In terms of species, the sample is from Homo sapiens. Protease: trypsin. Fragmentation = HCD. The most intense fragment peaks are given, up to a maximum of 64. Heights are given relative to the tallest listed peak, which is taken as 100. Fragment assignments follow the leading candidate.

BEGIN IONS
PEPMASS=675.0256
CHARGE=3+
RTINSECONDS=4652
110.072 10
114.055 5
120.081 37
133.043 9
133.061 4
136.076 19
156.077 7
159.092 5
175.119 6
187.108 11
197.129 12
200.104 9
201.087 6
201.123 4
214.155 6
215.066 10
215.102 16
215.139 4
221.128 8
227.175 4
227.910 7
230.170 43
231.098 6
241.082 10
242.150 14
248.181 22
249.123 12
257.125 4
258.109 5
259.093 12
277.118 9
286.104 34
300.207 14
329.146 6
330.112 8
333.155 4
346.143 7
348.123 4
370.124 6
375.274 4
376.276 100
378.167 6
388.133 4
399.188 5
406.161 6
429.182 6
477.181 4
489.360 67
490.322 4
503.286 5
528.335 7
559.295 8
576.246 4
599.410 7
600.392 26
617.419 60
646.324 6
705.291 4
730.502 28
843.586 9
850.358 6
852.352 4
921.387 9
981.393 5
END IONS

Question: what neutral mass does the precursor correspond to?
2022.055 Da = 3 × (m/z − 1.00728).

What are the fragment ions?
immonium F = 120.081; a2 = 187.108; internal AQ = 200.104; internal EA = 201.087; internal QL-CO = 214.155; b2 = 215.102; internal TF-CO = 221.128; internal LL = 227.175; cleaved tag = 230.170; internal EE-CO = 231.098; internal EE-H2O = 241.082; internal QL = 242.150; internal TF = 249.123; internal EE = 259.093; internal FE = 277.118; internal EAQ = 329.146; internal DMT-H2O = 330.112; b3 = 346.143; internal DMT = 348.123; internal EEE-H2O = 370.124; y1 = 376.276; internal TFE = 378.167; internal EEE = 388.133; internal FEE = 406.161; b4-H2O = 429.182; y2 = 489.360; b5-H2O = 576.246; y3-H2O = 599.410; y3-NH3 = 600.392; y3 = 617.419; b6-H2O = 705.291; y4 = 730.502; y5 = 843.586; b7 = 852.352; b8 = 981.393

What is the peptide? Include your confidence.
VDMTFEEEAQLLQLK[TMT6plex] (prob. 99%)

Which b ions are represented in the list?
b2, b3, b7 and b8.